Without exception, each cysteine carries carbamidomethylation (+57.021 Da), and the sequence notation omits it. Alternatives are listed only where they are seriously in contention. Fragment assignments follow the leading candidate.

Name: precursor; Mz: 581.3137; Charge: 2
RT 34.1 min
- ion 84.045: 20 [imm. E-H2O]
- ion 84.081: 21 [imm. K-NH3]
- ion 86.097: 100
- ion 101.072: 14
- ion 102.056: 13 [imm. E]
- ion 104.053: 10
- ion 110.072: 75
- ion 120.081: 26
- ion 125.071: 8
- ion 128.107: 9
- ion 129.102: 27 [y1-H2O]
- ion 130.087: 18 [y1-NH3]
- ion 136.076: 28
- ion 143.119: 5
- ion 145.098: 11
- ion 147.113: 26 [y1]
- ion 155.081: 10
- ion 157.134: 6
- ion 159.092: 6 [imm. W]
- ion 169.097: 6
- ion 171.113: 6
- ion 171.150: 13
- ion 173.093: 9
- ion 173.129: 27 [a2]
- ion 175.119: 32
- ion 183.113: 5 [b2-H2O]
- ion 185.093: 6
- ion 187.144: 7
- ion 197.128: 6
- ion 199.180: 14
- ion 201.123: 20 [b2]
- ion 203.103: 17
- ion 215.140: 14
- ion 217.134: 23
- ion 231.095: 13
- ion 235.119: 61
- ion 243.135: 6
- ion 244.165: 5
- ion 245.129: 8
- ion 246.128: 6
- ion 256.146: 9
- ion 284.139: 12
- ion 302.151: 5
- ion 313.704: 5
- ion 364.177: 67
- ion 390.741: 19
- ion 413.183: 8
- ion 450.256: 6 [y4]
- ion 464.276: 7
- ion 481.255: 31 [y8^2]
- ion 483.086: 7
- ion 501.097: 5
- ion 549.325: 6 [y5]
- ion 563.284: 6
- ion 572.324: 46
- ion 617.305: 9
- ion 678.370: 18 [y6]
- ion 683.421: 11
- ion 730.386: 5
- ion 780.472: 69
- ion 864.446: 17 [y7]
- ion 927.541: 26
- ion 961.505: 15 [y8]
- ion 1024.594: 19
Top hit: VTPWEVTTTK (confidence 99%)
Calculated monoisotopic mass: 1160.6077 Da
Error: +4.4 ppm
Intensity explained: 24%
Bond coverage: 6 of 9
Residues whose order the peaks leave open: V1-T2

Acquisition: Protease used: trypsin. Acquired with HCD fragmentation.